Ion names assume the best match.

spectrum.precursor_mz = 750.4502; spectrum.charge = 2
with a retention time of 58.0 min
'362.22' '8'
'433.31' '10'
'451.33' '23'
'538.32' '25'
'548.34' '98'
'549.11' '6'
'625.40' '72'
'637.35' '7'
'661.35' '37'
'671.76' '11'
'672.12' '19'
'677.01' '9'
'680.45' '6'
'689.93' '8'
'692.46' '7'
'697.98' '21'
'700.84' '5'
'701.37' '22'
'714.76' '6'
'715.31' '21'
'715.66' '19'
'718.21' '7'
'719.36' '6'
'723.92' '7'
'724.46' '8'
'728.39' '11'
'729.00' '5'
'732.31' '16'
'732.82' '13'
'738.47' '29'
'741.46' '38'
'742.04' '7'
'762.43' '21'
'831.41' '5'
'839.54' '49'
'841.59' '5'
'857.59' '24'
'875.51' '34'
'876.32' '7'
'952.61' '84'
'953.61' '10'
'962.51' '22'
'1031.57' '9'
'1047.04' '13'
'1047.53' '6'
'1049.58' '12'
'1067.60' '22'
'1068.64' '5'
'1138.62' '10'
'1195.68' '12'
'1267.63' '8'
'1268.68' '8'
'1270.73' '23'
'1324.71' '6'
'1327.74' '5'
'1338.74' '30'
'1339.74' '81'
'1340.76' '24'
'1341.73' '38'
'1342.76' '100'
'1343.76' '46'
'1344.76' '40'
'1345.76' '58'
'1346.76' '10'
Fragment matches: 451.33 = y1 +K(+304.21), 538.32 = y2 +S, 625.40 = y3 +S, 738.47 = y4 +I, 839.54 = y5 +T, 952.61 = y6 +I, 1067.60 = y7 +D, 1138.62 = y8 +A, 362.22 = b1 +(+304.21)-G, 433.31 = b2 +A, 548.34 = b3 +D, 661.35 = b4 +I, 762.43 = b5 +T, 875.51 = b6 +I, 962.51 = b7 +S, 1049.58 = b8 +S, 857.59 = b6-H2O, 1031.57 = b8-H2O, 741.46 = prec-H2O 2+, 876.32 = b6 isotope, 953.61 = y6 isotope, 1068.64 = y7 isotope
Ranked matches:
* (+304.21)-GADITISSK(+304.21) (99%)
Calculated monoisotopic mass: 1498.8852 Da
Mass error: +0.4 ppm
Matched intensity: 46%
Source protein: Putative lipoprotein (KY5_3401, A0A291Q9P6)
Protein positions: 50-58
Taxon: Streptomyces formicae
Precursor neutral mass: 1498.886 Da
Order taken from the database: none

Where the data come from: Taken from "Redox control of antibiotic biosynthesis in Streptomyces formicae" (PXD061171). The sample was taken from Streptomyces formicae. Recorded for this sample: material: whole-cell biomass; medium: SFM agar; time: 5 days growth. Protease: trypsin. MS/MS on Orbitrap Eclipse, fragmentation by CID. Low-resolution MS/MS; allow 0.5 m/z on fragment masses.